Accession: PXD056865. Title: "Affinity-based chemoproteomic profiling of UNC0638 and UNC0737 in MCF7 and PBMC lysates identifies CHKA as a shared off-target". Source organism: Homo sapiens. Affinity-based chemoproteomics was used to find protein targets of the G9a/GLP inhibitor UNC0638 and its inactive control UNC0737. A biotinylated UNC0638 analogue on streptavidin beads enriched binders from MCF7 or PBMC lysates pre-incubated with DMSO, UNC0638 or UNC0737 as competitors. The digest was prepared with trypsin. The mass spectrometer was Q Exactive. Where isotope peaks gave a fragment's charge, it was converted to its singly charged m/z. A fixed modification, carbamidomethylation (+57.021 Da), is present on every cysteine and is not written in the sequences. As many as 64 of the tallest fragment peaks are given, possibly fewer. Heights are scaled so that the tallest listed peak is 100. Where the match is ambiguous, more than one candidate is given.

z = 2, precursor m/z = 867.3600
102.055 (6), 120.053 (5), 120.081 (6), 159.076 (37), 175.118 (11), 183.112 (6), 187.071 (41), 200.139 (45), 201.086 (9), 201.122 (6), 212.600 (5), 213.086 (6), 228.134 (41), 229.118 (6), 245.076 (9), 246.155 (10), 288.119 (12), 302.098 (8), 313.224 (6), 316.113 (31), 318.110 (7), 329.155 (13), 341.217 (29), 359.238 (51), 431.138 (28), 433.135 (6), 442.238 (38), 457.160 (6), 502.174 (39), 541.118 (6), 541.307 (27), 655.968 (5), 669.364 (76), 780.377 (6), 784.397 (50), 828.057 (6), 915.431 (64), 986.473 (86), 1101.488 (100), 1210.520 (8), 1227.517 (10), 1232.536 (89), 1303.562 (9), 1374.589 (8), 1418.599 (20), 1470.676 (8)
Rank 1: DAEDAMDAMDGAVLD[Dehydrated]GR
How sure: 85%
Runners-up: n/a
Mods: dehydration on D15 | Molecular formula: C68H108N20O29S2 | Error: +1.3 ppm | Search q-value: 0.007 | Protein match: Serine/arginine-rich splicing factor 2 (SRSF2, Q01130) | Location: 67-83 | Organism: Homo sapiens | Precursor neutral mass: 1732.705 Da | Residues whose order the peaks leave open: D1-A2, G11-A12, D15-G16
Peaks accounted for:
102.055  imm E
159.076  a2
175.118  y1
187.071  b2
201.086  internal AE
228.134  internal GAV
245.076  internal ED
288.119  a3
316.113  b3
318.110  internal DAM
329.155  y3
341.217  internal GAVL
431.138  b4
433.135  internal DAMD
442.238  y4
502.174  b5
541.307  y5
669.364  y7
784.397  y8
915.431  y9
986.473  y10
1101.488  y11
1232.536  y12
1303.562  y13
1418.599  y14